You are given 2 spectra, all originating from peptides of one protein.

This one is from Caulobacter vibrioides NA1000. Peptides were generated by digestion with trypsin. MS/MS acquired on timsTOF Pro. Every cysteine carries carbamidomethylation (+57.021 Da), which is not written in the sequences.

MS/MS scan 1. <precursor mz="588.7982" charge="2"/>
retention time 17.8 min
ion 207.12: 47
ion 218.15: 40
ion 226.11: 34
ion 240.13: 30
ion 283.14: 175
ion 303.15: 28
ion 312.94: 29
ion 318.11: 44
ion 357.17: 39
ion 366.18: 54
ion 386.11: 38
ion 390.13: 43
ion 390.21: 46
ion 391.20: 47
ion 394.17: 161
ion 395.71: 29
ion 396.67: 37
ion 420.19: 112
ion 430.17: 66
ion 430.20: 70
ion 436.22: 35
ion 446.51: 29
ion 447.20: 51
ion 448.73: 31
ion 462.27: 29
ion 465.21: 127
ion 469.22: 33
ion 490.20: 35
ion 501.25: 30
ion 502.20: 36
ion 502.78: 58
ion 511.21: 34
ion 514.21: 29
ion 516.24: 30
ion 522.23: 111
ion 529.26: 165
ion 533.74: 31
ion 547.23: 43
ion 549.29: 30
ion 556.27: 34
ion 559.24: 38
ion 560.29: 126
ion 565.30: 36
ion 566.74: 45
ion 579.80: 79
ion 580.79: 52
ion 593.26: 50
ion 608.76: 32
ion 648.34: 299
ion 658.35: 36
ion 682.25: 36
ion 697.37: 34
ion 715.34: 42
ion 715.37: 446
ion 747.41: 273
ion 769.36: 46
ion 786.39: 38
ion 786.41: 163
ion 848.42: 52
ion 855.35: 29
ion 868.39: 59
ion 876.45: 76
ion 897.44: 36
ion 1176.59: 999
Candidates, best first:
1. GDKEVGEMIAK - 0.99
Matched peaks: y2 (218.15), b3-H2O (283.14), int GEM (318.11), b4 (430.20), y4 (462.27), y9++ (502.78), b5 (529.26), y10++ (560.29), p-H2O++ (579.80), y6 (648.34), b7 (715.34), y7 (747.41), y8 (876.45), p (1176.59)

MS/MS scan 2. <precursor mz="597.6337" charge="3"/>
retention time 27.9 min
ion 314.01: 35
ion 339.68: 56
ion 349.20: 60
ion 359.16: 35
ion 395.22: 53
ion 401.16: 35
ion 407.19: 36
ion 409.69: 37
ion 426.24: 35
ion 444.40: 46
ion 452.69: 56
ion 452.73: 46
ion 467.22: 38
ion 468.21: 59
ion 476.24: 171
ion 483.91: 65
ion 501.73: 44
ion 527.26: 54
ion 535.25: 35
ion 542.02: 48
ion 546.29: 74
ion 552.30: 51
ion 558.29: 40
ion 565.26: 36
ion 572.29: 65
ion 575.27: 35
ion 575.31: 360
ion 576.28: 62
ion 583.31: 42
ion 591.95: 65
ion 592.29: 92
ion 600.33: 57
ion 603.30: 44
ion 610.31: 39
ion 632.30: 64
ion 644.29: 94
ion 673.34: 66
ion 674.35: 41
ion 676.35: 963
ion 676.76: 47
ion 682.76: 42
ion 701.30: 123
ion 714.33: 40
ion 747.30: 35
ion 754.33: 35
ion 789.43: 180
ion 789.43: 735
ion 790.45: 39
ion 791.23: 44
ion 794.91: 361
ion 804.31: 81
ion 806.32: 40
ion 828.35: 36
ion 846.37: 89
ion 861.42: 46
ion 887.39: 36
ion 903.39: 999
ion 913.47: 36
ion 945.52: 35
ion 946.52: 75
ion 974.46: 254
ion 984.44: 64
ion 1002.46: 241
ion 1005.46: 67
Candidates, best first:
1. AMDKVGN(+0.98)EGVITVEEAK - 0.95
Matched peaks: b7++ (359.16), y7++ (395.22), int VGN(+0.98)E (401.16), y4 (476.24), b10++ (501.73), b5-H2O (527.26), y5-NH3 (558.29), y5 (575.31), p-NH3+++ (591.95), p-NH3+++ isotope (592.29), y13++ (673.34), y6 (676.35), b14-NH3++ (714.33), y7 (789.43), y15++ (794.91), b8-H2O (828.35), b8 (846.37), b9 (903.39), y9 (945.52), a10 (974.46), b10-H2O (984.44), b10 (1002.46)

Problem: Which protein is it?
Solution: Chaperonin GroEL (groEL, B8H163).

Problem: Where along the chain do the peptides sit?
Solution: GDKEVGEMIAK (154-164), AMDKVGNEGVITVEEAK (165-181).

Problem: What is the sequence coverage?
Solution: Sequence coverage is 5% (28 of 547 residues).